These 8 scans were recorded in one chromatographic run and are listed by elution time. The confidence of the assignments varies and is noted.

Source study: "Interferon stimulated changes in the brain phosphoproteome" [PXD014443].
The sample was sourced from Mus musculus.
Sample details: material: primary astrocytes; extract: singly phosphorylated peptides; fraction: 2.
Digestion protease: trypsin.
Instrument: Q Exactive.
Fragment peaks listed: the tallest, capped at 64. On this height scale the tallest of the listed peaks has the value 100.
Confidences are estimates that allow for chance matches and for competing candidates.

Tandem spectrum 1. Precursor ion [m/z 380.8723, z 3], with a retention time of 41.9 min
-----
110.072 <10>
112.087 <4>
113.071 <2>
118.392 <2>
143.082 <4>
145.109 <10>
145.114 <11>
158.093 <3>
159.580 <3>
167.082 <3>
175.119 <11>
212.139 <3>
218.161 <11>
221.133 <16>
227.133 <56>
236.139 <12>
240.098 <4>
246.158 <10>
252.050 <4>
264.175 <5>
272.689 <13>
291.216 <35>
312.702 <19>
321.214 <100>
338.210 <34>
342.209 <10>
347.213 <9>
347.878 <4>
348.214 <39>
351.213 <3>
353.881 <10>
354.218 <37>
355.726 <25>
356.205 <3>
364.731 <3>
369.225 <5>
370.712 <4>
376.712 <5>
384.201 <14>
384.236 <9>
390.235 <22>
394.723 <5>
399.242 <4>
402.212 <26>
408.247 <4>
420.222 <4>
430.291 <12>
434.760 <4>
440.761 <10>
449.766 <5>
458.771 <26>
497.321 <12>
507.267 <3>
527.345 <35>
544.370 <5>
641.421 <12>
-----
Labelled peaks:
* 291.22 = y1 +K(itraq4)
* 544.37 = y3 +PR
* 272.69 = y3++
* 641.42 = y4 +P
* 321.21 = y4++
* 246.16 = b1 +(itraq4)-T
* 430.29 = y2-NH3
* 527.35 = y3-NH3
* 264.18 = y3-NH3++
* 312.70 = y4-NH3++
* 355.73 = y5-H3PO4++
* 399.24 = y6-H3PO4++
* 402.21 = b3-H3PO4
* 376.71 = b6-H3PO4++
* 218.16 = a1
* 348.21 = parent-H3PO4+++
* 351.21 = internal PPR
* 112.09 = immonium R-NH3
* 145.11 = intact tag
Peptide: (itraq4)-TSS(ph)PPRK(itraq4) - about even, 60%; else (itraq4)-TS(ph)SPPRK(itraq4) - less likely, 35%
Too few site-determining ions to place the modification firmly.

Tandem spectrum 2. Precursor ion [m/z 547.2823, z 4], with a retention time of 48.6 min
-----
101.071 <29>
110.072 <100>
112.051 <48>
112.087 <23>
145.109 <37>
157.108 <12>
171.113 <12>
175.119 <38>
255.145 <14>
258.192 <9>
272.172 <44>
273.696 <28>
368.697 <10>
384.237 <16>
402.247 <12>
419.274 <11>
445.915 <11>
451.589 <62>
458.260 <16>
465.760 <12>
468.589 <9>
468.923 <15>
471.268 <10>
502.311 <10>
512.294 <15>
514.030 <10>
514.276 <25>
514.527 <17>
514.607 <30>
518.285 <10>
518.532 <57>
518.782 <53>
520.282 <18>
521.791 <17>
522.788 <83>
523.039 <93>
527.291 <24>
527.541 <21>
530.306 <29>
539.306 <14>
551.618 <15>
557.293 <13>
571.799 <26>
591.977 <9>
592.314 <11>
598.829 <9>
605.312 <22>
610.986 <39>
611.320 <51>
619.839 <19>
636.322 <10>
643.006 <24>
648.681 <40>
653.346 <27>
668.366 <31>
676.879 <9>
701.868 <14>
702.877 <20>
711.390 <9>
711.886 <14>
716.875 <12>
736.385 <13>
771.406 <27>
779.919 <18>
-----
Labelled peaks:
* 175.12 = y1 +R
* 272.17 = y2 +P
* 471.27 = y8++
* 521.79 = y9++ +T
* 676.88 = y12++ +PGR
* 451.59 = y12+++
* 258.19 = b1 +(itraq4)-L
* 402.25 = b3 +GS
* 530.31 = b4 +Q
* 157.11 = y1-H2O
* 255.15 = y2-NH3
* 539.31 = y4-NH3
* 653.35 = y5-NH3
* 619.84 = y11-NH3++
* 668.37 = y12-NH3++
* 711.39 = y13-H3PO4++
* 779.92 = y14-H3PO4++
* 384.24 = b3-H2O
* 512.29 = b4-H2O
* 736.39 = b6-H3PO4
* 368.70 = b6-H3PO4++
* 502.31 = a4
* 522.79 = parent-H3PO4++++
* 101.07 = immonium Q
* 110.07 = immonium H
* 112.09 = immonium R-NH3
* 145.11 = intact tag
* 523.04 = parent-H3PO4++++ 13C
* 711.89 = y13-H3PO4++ 13C
Peptide: (itraq4)-LGSQHS(ph)PGRTASLNQRPR - almost certain, 99%
Molecular formula: C84[13C]3H149N33[15N]O30P
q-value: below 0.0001

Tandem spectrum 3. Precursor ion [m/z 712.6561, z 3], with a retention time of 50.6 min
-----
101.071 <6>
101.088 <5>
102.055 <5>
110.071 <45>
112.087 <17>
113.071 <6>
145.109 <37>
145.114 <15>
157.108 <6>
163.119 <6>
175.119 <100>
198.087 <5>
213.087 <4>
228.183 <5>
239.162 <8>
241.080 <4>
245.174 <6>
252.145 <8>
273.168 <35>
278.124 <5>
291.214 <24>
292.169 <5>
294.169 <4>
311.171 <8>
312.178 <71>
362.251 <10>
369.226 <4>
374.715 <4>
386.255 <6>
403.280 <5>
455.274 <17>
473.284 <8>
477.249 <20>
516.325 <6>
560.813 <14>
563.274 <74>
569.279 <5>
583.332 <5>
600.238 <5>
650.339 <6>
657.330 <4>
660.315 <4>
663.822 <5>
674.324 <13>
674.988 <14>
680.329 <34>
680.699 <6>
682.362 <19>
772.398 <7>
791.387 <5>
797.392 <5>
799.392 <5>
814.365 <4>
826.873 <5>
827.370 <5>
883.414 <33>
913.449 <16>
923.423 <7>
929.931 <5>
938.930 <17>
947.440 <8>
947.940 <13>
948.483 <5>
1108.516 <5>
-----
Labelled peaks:
* 175.12 = y1 +R
* 312.18 = y2 +H
* 569.28 = y4 +QE
* 682.36 = y5 +L
* 797.39 = y6 +D
* 477.25 = y7++ +R
* 563.27 = y9++ +GD
* 273.17 = b1 +(itraq4)-Q
* 386.26 = b2 +L
* 157.11 = y1-H2O
* 294.17 = y2-H2O
* 1108.52 = y9-NH3
* 826.87 = y14-H3PO4++
* 883.41 = y15-H3PO4++
* 369.23 = b2-NH3
* 455.27 = b3-H3PO4
* 583.33 = b4-H3PO4
* 913.45 = b7-H3PO4
* 799.39 = b13-H3PO4++
* 245.17 = a1
* 101.07 = immonium Q
* 102.06 = immonium E
* 110.07 = immonium H
* 112.09 = immonium R-NH3
* 145.11 = intact tag
* 827.37 = y14-H3PO4++ 13C
Peptide: (itraq4)-QLS(ph)QQSDGDRDLQEHR - more likely than not, 75%; else (itraq4)-QLSQQS(ph)DGDRDLQEHR - less likely, 25%
Too few site-determining ions to place the modification firmly.
Species: Mus musculus

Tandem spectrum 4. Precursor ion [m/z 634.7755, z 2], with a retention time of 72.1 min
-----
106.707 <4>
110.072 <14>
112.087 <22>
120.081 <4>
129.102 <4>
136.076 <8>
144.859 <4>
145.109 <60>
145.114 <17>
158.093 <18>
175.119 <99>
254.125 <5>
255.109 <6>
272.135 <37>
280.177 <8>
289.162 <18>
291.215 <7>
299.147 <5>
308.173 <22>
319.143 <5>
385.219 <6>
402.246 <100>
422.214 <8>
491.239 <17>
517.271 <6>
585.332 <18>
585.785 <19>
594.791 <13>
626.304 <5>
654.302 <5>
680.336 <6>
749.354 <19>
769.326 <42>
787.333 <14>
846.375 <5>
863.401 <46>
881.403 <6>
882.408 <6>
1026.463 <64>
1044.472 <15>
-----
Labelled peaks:
* 175.12 = y1 +R
* 289.16 = y2 +N
* 402.25 = y3 +I
* 517.27 = y4 +D
* 680.34 = y5 +Y
* 308.17 = b1 +(itraq4)-Y
* 422.21 = b2 +N
* 158.09 = y1-NH3
* 272.14 = y2-NH3
* 385.22 = y3-NH3
* 749.35 = y6-H3PO4
* 863.40 = y7-H3PO4
* 491.24 = b3-H3PO4
* 654.30 = b4-H3PO4
* 769.33 = b5-H3PO4
* 882.41 = b6-H3PO4
* 280.18 = a1
* 585.79 = parent-H3PO4++
* 112.09 = immonium R-NH3
* 136.08 = immonium Y
* 145.11 = intact tag
Peptide: (itraq4)-YNS(ph)YDINR - almost certain, 99%
Molecular formula: C49[13C]3H78N14[15N]O20P
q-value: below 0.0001
Species: Mus musculus

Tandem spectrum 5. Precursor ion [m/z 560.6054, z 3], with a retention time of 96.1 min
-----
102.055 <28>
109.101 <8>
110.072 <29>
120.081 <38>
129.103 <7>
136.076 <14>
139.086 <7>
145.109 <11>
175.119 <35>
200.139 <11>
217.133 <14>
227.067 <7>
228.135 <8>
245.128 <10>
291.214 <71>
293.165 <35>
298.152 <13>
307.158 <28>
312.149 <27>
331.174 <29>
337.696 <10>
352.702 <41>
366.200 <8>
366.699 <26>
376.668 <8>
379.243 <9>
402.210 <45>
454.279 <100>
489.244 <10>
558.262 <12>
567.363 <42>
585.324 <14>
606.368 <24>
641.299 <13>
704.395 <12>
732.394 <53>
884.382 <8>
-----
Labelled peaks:
* 291.21 = y1 +K(itraq4)
* 454.28 = y2 +Y
* 567.36 = y3 +L
* 331.17 = b2 +(itraq4)-AD
* 402.21 = b3 +A
* 489.24 = b4 +S
* 558.26 = b5-H3PO4
* 102.06 = immonium E
* 136.08 = immonium Y
* 145.11 = intact tag
Peptide: (itraq4)-ADASS(ph)TENILYK(itraq4) - more likely than not, 65%; else (itraq4)-ADASST(ph)ENILYK(itraq4) - less likely, 20%
Too few site-determining ions to place the modification firmly.
Species: Mus musculus

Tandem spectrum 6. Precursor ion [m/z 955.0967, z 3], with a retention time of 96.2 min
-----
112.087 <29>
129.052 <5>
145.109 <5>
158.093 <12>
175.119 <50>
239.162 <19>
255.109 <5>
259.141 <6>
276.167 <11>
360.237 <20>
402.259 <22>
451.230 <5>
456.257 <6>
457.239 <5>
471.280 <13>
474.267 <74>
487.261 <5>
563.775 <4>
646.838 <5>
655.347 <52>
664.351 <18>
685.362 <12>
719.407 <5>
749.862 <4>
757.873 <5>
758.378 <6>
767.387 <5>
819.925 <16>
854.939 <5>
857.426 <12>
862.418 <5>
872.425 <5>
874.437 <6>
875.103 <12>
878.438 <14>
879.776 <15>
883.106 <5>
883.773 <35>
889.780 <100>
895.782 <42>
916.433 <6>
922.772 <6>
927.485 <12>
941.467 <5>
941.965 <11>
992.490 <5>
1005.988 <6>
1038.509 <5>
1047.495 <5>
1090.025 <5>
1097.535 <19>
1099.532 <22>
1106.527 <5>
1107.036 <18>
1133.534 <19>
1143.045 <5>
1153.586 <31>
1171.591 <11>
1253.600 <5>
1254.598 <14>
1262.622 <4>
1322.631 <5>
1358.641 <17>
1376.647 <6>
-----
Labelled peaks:
* 175.12 = y1 +R
* 276.17 = y2 +T
* 474.27 = y4 +PT
* 402.26 = b2 +(itraq4)-TR
* 158.09 = y1-NH3
* 259.14 = y2-NH3
* 456.26 = y4-H2O
* 457.24 = y4-NH3
* 685.36 = y7-H3PO4
* 927.49 = y9-H3PO4
* 1153.59 = y11-H3PO4
* 655.35 = y12-H3PO4++
* 941.47 = y18-H3PO4++
* 1005.99 = y19-H3PO4++
* 471.28 = b3-H3PO4
* 1047.50 = b8-H3PO4
* 1358.64 = b11-H3PO4
* 757.87 = b12-H3PO4++
* 112.09 = immonium R-NH3
* 145.11 = intact tag
* 758.38 = b12-H3PO4++ 13C
* 941.97 = y18-H3PO4++ 13C
Peptide: (itraq4)-TRS(ph)WESSSPVDRPELEAAS(ph)PTTR - more likely than not, 80%; else (itraq4)-T(ph)RSWESSSPVDRPELEAAS(ph)PTTR - less likely, 5%; else (itraq4)-TRSWESSS(ph)PVDRPELEAAS(ph)PTTR - less likely, 5%
Too few site-determining ions to place the modification firmly.
Species: Mus musculus

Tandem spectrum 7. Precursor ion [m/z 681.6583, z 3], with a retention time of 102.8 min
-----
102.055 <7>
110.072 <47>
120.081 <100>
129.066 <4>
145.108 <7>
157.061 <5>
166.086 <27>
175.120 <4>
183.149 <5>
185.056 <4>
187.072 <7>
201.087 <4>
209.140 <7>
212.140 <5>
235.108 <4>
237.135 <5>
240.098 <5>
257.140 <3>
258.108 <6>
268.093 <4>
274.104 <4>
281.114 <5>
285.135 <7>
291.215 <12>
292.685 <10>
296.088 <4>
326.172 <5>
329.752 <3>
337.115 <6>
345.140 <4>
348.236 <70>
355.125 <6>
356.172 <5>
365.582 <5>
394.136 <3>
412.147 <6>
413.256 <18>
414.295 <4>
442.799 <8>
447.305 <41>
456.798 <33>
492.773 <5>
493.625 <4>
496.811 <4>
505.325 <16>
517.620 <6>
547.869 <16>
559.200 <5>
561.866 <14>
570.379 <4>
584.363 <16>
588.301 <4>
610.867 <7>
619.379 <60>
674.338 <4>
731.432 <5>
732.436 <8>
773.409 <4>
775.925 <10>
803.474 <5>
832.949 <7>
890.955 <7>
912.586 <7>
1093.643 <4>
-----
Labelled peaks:
* 166.09 = y1 +F
* 281.11 = y2 +D
* 414.30 = b2 +(itraq4)-IR
* 912.59 = b5 +K(itraq4)PE
* 456.80 = b5++
* 505.33 = b6++ +P
* 561.87 = b7++ +L
* 619.38 = b8++ +D
* 496.81 = b6-NH3++
* 610.87 = b8-NH3++
* 775.93 = b11-H3PO4++
* 832.95 = b12-H3PO4++
* 326.17 = internal PLD
* 102.06 = immonium E
* 120.08 = immonium F
* 145.11 = intact tag
Peptide: (itraq4)-IRK(itraq4)PEPLDES(ph)DNDF - almost certain, 99%
Molecular formula: C80[13C]6H136N21[15N]2O32P
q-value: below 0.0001
Species: Mus musculus

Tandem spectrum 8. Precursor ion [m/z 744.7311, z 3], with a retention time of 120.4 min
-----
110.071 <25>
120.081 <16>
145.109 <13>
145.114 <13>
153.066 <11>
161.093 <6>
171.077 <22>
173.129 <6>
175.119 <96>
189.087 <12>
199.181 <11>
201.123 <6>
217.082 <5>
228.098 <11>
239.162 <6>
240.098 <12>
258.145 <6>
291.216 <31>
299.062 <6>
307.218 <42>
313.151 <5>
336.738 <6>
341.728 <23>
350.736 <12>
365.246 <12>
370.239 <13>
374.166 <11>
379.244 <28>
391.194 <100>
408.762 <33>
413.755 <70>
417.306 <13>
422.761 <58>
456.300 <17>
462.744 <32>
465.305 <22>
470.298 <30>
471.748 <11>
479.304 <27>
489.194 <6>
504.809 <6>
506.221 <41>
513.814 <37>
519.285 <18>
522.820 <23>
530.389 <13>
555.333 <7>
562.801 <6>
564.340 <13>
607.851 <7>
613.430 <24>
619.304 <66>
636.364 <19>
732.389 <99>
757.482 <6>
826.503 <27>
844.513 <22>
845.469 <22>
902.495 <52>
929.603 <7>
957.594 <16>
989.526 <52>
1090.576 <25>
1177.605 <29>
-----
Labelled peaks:
* 175.12 = y1 +R
* 391.19 = y3 +SE
* 506.22 = y4 +D
* 619.30 = y5 +L
* 732.39 = y6 +L
* 845.47 = y7 +I
* 902.50 = y8 +G
* 989.53 = y9 +S
* 1090.58 = y10 +T
* 1177.61 = y11 +S
* 417.31 = b1 +(itraq4)-K(itraq4)
* 530.39 = b2 +L
* 471.75 = b6++
* 374.17 = y3-NH3
* 489.19 = y4-NH3
* 613.43 = b3-H3PO4
* 307.22 = b3-H3PO4++
* 350.74 = b4-H3PO4++
* 757.48 = b5-H3PO4
* 379.24 = b5-H3PO4++
* 844.51 = b6-H3PO4
* 422.76 = b6-H3PO4++
* 462.74 = b6-H2O++
* 957.59 = b7-H3PO4
* 479.30 = b7-H3PO4++
* 519.29 = b7-H2O++
* 522.82 = b8-H3PO4++
* 562.80 = b8-H2O++
* 161.09 = internal ST-CO
* 171.08 = internal ST-H2O
* 173.13 = internal SL-CO
* 189.09 = internal ST
* 201.12 = internal SL
* 217.08 = internal SE
* 258.15 = internal GSL
* 145.11 = intact tag
Peptide: (itraq4)-K(itraq4)LT(ph)SGSLSTSGILLDSER - highly likely, 85%; else (itraq4)-K(itraq4)LTS(ph)GSLSTSGILLDSER - less likely, 10%
Too few site-determining ions to place the modification firmly.
Molecular formula: C86[13C]6H163N24[15N]2O35P
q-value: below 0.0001
Species: Mus musculus